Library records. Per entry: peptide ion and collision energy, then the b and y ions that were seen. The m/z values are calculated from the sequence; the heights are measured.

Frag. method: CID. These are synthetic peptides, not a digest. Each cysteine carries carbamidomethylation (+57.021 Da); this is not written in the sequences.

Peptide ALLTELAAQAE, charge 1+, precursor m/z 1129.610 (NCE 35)
528.303 2 b5
602.314 1 y6
641.387 6 b6
712.424 19 b7
783.461 42 b8
832.405 3 y8
911.520 56 b9
945.489 2 y9
982.557 100 b10
1058.573 1 y10

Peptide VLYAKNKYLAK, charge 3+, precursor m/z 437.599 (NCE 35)
213.160 6 b2
331.234 1 y3
468.287 5 y8++
494.297 1 y4
549.819 100 y9++
606.361 20 y10++

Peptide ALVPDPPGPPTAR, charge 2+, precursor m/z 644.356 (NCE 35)
284.197 6 b3
396.722 27 y8++
496.277 4 b5
502.762 100 y10++
552.296 13 y11++
695.383 1 y7
792.436 13 y8
1004.516 23 y10

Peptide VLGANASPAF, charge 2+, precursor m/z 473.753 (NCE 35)
166.086 25 y1
213.160 3 b2
237.123 2 y2
270.181 1 b3
334.176 41 y3
341.218 5 b4
421.208 100 y4
455.261 31 b5
492.245 4 y5
526.298 96 b6
606.288 9 y6
613.330 36 b7
677.325 1 y7
710.383 2 b8
734.347 4 y8
781.420 67 b9

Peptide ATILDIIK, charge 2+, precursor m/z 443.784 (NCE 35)
147.113 3 y1
173.092 21 b2
260.197 2 y2
286.176 3 b3
357.742 22 y6++
373.281 2 y3
399.260 5 b4
408.265 9 y7++
488.308 15 y4
514.287 1 b5
601.392 48 y5
627.371 2 b6
714.476 100 y6
740.455 7 b7
815.524 2 y7

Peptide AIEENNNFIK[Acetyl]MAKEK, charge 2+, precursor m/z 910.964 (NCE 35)
276.155 5 y2
314.171 4 b3
404.250 13 y3
443.214 5 b4
475.287 30 y4
518.797 24 y8++
557.257 4 b5
575.818 2 y9++
606.328 52 y5
608.304 3 b10++
632.840 2 y10++
671.299 5 b6
673.824 2 b11++
689.861 29 y11++
709.343 2 b12++
754.382 46 y12++
773.390 5 b13++
776.433 100 y6
785.342 8 b7
818.904 93 y13++
837.911 12 b14++
875.446 14 y14++
889.518 56 y7
932.411 10 b8
1036.586 34 y8
1045.495 15 b9
1150.629 35 y9
1215.600 13 b10
1264.672 33 y10
1346.641 13 b11
1378.715 33 y11
1417.678 11 b12
1507.757 13 y12
1545.773 5 b13
1636.800 10 y13
1674.816 11 b14

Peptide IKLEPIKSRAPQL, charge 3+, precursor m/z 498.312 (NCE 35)
242.186 7 b2
242.660 2 b4++
260.160 1 y2
347.729 2 b6++
355.270 1 b3
357.213 2 y3
400.243 5 y7++
411.776 2 b7++
428.250 2 y4
455.292 29 b8++
456.785 2 y8++
484.313 5 b4
505.311 27 y9++
533.343 4 b9++
569.833 9 y10++
581.366 3 b5
584.352 2 y5
617.388 3 b11++
626.375 100 y11++
671.383 9 y6
681.417 23 b12++
690.422 41 y12++
694.450 4 b6
799.478 4 y7
1009.615 2 y9